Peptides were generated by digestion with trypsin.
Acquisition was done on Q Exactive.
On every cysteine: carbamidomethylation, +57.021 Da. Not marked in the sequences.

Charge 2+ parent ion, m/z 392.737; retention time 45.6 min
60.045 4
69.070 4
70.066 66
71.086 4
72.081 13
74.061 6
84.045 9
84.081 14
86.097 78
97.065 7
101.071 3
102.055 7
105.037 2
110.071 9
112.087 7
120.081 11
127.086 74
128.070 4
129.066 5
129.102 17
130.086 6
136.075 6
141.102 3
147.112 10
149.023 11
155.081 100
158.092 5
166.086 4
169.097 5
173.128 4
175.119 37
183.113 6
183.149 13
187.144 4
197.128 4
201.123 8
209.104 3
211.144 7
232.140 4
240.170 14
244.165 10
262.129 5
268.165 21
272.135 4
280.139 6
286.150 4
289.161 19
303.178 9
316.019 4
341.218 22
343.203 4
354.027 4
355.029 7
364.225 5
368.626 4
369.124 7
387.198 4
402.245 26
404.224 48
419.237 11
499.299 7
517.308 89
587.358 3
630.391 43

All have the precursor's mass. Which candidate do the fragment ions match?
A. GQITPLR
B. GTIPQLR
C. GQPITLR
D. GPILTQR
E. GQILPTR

Choice D (GPILTQR). Tally of matched b and y ions: 2 for A, 2 for B, 2 for C, 8 for D and 2 for E.

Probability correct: 99%
Marked peaks: 155.08 is b2 | 517.31 is y4 | 86.10 is imm. L/I | 127.09 is a2 | 70.07 is imm. P | 404.22 is y3 | 630.39 is y5 | 175.12 is y1 | 268.17 is b3 | 240.17 is a3 | 183.15 is PI-CO internal | 303.18 is y2 | 84.05 is imm. Q-NH3 | 499.30 is y4-H2O | 211.14 is PI internal | 112.09 is imm. R-NH3 | 74.06 is imm. T | 364.23 is y6^2+ | 158.09 is y1-NH3 | 387.20 is y3-NH3 | 286.15 is y2-NH3 | 101.07 is imm. Q